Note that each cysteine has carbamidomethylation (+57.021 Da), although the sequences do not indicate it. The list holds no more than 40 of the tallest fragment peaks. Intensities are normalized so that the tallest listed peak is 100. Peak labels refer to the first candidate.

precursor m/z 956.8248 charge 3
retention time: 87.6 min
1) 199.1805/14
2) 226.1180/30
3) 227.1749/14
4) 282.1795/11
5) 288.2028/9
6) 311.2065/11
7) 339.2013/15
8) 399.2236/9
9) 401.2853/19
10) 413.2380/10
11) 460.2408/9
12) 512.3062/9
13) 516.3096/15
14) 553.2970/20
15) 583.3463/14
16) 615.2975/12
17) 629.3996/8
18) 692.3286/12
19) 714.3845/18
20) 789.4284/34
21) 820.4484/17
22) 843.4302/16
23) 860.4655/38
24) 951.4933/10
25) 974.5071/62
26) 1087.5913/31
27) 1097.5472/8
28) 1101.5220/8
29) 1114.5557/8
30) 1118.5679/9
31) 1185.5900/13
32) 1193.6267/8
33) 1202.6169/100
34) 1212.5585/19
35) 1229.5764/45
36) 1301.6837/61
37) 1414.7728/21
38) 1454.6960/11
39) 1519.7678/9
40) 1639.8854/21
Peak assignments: 288.2028 (y2+); 401.2853 (y3+); 516.3096 (y4+); 629.3996 (y5+); 789.4284 (y6+); 860.4655 (y7+); 974.5071 (y8+); 1087.5913 (y9+); 1202.6169 (y10+); 1301.6837 (y11+); 1414.7728 (y12+); 1639.8854 (y15+); 820.4484 (y15++); 227.1749 (b2+); 413.2380 (b4+); 512.3062 (b5+); 583.3463 (b6+); 714.3845 (b7+); 843.4302 (b8+); 1101.5220 (b11+); 1229.5764 (b12+); 1454.6960 (b15+); 1185.5900 (y10-NH3+); 1212.5585 (b12-NH3+); 199.1805 (a2+); 226.1180 (internal QP); 339.2013 (internal PGAL); 399.2236 (internal LGEV); 553.2970 (internal PGALVD)
ID: LLGEVAMESGNQPGALVDLNACLDLLR
Reliability: almost certain
Monoisotopic mass: 2867.4521 Da; Precursor error: +0.2 ppm; Matched intensity: 87%; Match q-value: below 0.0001; Organism: Nasonia vitripennis; Observed mass: 2867.453 Da

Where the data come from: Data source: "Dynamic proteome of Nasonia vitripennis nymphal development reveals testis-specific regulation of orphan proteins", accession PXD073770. The material is from Nasonia vitripennis. Protein cleavage by trypsin. Note that the instrument was Q Exactive HF.